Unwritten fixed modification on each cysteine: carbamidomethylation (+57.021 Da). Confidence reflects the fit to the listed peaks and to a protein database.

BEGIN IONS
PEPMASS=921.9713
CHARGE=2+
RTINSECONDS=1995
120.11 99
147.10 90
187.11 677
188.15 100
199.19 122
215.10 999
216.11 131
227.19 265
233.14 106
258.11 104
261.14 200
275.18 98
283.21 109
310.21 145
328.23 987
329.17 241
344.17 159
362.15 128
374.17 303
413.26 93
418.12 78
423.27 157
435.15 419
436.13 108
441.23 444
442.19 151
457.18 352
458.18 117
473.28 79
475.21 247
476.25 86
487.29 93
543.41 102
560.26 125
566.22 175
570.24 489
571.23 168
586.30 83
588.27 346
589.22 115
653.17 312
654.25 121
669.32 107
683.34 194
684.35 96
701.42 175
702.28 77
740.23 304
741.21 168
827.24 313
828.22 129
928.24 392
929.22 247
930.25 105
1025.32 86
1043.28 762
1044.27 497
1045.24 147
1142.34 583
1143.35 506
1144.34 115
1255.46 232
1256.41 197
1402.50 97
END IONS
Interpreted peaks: y1 = 147.10, y2 = 275.18, y3 = 435.15, y4 = 566.22, y5 = 653.17, y6 = 740.23, y7 = 827.24, y8 = 928.24, y9 = 1043.28, y10 = 1142.34, y11 = 1255.46, y12 = 1402.50, b2 = 215.10, b3 = 328.23, b4 = 441.23, b5 = 588.27, b6 = 701.42, y2-17 = 258.11, y3-17 = 418.12, y9-18 = 1025.32, b3-18 = 310.21, b4-18 = 423.27, b5-18 = 570.24, b6-18 = 683.34, a2 = 187.11, a4 = 413.26, a5 = 560.26, imm F = 120.11, y3 13C = 436.13, b4 13C = 442.19, b5-18 13C = 571.23, b5 13C = 589.22, y5 13C = 654.25, b6-18 13C = 684.35, b6 13C = 702.28, y6 13C = 741.21, y7 13C = 828.22, y8 13C = 929.22, y9 13C = 1044.27, y10 13C = 1143.35, y11 13C = 1256.41
Ranking:
  TIILFLVDTSSSMCQK (confidence 99%)
Molecular formula: C80H135N19O26S2 | Theoretical neutral mass: 1841.9267 Da | Mass error: +0.7 ppm | Source protein: Integrator complex subunit 6 (IntS6, Q9W485) | Precursor neutral mass: 1841.928 Da | Order taken from the database: T1-I2

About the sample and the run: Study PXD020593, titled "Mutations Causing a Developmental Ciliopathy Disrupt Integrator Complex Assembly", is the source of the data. Species in the dataset: Drosophila melanogaster and Homo sapiens. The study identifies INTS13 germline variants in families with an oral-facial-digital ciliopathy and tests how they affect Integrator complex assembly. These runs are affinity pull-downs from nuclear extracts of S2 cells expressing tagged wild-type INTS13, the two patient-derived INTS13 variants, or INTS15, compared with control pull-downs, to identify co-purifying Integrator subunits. Experimental condition: strain: S2. Digestion was done with trypsin. Data were collected on Orbitrap Fusion. Fragments were measured at unit resolution, so match them within 0.5 m/z.